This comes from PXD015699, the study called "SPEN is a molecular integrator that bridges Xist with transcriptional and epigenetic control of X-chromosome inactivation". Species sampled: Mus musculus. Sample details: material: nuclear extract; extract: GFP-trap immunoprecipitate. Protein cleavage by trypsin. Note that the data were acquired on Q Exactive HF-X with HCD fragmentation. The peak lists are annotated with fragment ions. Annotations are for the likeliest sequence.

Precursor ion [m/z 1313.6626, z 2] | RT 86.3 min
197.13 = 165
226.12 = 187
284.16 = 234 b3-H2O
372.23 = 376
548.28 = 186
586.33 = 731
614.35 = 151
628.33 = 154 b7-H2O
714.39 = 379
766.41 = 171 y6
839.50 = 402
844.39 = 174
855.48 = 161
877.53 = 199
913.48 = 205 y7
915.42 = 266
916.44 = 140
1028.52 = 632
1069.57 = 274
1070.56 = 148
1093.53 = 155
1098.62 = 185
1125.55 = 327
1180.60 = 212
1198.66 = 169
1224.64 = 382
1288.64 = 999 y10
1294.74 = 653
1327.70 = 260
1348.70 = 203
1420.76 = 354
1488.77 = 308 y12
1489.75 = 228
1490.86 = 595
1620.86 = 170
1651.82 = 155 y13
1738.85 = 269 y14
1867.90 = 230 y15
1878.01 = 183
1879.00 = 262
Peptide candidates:
  LSTVSGTLESYSLPFMFYNDVKK, probability 90%
Modifications: none | Chemical formula: C121H184N26O37S | Error: +2.7 ppm | Matched intensity: 23% | Bond coverage: 7 of 22 | Taxon: Mus musculus | Observed mass: 2625.311 Da